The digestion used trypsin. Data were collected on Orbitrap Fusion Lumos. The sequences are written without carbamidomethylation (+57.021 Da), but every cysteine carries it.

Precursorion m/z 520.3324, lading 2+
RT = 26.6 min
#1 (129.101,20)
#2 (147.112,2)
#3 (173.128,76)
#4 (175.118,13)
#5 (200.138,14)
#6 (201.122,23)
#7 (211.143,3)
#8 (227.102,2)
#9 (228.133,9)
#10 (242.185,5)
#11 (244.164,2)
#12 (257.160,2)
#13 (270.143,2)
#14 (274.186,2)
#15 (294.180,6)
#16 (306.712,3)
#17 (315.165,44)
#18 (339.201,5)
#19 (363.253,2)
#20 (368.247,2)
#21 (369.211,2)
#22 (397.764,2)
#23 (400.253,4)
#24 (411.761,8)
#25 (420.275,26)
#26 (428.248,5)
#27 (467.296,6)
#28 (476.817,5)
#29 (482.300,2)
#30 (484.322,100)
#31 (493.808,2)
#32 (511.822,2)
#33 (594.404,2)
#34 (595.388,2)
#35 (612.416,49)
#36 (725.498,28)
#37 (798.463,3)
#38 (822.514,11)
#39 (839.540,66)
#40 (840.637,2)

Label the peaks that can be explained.
ion	m/z
a2	173.128
y1	175.118
int(IN-CO)	200.138
b2	201.122
int(PI)	211.143
int(IN)	228.133
int(LK)	242.185
y2-NH3	257.160
y2	274.186
y5++	306.712
b3	315.165
y6++	363.253
a4	400.253
y7-NH3++	411.761
y7++	420.275
b4	428.248
y4-NH3	467.296
y8++	476.817
y4	484.322
prec-NH3++	511.822
y5-NH3	595.388
y5	612.416
y6	725.498
y7-NH3	822.514
y7	839.540

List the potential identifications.
SINLKPIVR - very strong

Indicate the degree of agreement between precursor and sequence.
Since the calculated m/z is 520.3348, the error works out to -4.5 ppm.